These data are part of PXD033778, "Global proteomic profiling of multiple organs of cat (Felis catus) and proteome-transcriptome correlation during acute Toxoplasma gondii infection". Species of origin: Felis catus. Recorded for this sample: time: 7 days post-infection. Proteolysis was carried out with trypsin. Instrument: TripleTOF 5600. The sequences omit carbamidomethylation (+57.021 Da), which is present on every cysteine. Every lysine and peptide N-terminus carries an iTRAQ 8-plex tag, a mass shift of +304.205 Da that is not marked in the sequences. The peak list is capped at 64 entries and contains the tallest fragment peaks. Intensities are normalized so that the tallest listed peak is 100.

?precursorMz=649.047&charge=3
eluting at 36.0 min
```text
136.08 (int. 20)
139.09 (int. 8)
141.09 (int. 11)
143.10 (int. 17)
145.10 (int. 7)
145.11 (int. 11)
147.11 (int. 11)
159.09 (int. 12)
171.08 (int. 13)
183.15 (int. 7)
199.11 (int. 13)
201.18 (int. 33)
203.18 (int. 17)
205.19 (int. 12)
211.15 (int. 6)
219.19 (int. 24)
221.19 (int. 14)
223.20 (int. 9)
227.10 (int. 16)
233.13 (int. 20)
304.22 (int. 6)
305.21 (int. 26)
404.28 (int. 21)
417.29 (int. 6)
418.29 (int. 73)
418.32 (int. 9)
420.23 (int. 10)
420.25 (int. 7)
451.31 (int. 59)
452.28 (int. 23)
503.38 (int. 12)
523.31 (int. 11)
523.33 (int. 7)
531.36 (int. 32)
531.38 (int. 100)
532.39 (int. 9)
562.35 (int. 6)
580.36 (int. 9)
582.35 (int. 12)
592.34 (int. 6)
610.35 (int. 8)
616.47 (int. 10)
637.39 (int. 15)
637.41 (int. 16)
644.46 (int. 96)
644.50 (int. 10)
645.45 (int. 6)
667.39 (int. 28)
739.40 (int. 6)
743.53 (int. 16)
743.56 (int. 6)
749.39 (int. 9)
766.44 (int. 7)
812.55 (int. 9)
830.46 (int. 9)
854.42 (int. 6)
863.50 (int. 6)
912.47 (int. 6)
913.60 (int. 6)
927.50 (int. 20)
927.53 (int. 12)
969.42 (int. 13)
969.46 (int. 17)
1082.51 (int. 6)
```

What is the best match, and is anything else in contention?
LLIVSTSPYSEK
Reliability: 99%

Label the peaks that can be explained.
mz,ion
136.08,imm Y
305.21,cleaved tag
418.29,b1
451.31,y1
503.38,a2
531.38,b2
562.35,y2-18
580.36,y2
616.47,a3
644.46,b3
667.39,y3
743.53,b4
812.55,b5-18
830.46,y4
913.60,b6-18
927.50,y5

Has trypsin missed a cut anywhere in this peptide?
None were missed.